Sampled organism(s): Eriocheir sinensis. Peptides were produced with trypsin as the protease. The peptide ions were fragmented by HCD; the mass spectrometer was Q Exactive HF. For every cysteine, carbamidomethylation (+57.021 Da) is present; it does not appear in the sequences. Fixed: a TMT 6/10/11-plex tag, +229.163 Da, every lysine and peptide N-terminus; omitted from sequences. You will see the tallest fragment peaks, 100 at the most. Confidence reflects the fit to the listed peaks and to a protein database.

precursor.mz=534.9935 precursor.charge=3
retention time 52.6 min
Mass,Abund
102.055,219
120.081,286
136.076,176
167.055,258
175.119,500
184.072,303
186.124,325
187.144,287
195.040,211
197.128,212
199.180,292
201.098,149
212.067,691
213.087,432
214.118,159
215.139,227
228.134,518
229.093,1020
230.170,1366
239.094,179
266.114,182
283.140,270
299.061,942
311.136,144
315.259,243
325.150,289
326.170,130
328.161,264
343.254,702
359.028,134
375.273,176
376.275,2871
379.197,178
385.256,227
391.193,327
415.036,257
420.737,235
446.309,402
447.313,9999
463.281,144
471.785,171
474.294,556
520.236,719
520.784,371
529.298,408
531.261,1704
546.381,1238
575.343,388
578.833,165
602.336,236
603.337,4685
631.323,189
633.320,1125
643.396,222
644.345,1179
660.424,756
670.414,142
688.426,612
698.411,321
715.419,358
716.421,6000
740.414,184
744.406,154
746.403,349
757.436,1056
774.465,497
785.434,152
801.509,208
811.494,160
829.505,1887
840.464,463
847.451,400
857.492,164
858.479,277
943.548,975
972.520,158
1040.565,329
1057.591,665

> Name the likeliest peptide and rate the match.
IMELINNVAK
Chance of being right: 99%
Close rivals: n/a

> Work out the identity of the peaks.
  102.055 Imm-E
  186.124 int(NV-CO)
  201.098 int(NN-CO)
  214.118 int(NV)
  228.134 int(IN)
  229.093 int(NN)
  230.170 tag ion
  315.259 a(1)
  328.161 int(NNV)
  343.254 b(1)
  376.275 y(1)
  447.313 y(2)
  474.294 b(2)
  546.381 y(3)
  575.343 a(3)
  603.337 b(3)
  643.396 y(4)-NH3
  660.424 y(4)
  688.426 a(4)
  698.411 b(4)-H2O
  716.421 b(4)
  757.436 y(5)-NH3
  774.465 y(5)
  801.509 a(5)
  811.494 b(5)-H2O
  829.505 b(5)
  943.548 b(6)
  1040.565 b(7)-NH3
  1057.591 b(7)

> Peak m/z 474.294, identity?
m/z 474.294 represents b(2), namely the first 2 residues (IM), charge 1+.

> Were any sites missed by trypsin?
No missed sites.

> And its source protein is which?
ATP synthase subunit beta (ATPase, A0AAF0Z413), residues 213 to 222.